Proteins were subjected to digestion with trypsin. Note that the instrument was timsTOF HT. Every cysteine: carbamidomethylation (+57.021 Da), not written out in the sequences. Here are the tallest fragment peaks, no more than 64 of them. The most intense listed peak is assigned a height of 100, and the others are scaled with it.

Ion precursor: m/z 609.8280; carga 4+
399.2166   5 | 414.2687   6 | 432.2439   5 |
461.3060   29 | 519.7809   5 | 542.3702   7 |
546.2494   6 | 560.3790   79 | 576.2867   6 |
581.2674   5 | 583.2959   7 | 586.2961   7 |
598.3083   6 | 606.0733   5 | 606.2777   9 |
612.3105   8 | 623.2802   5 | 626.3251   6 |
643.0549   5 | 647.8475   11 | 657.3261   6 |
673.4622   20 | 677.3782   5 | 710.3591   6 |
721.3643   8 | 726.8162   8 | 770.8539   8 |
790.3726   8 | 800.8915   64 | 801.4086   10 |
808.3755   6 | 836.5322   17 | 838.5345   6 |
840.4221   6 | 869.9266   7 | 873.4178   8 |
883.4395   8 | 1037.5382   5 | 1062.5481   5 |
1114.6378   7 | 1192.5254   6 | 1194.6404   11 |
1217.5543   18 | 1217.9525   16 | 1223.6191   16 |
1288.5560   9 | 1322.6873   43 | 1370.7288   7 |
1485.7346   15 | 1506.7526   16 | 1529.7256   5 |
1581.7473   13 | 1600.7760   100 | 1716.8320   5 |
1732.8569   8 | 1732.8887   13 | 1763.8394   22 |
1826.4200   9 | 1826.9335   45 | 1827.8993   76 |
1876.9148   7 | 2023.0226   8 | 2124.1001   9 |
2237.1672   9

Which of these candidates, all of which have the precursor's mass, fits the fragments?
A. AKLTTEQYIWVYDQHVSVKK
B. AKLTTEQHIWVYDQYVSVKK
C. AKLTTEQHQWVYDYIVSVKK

C: AKLTTEQHQWVYDYIVSVKK. b and y ion matches: 10 for A, 10 for B and 20 for C.

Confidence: 0.99
Fragment ions: 1600.7760 (b13) | 560.3790 (y5) | 800.8915 (b13²⁺) | 1322.6873 (b11) | 461.3060 (y4) | 1763.8394 (b14) | 673.4622 (y6) | 836.5322 (y7) | 1223.6191 (b10) | 1485.7346 (b12) | 2237.1672 (y18) | 2124.1001 (y17) | 721.3643 (b18³⁺) | 612.3105 (b10²⁺) | 873.4178 (b14-H2O²⁺) | 2023.0226 (y16) | 542.3702 (y5-H2O) | 1876.9148 (b15) | 598.3083 (y14³⁺) | 414.2687 (b4) | 1062.5481 (y17²⁺) | 1037.5382 (b9)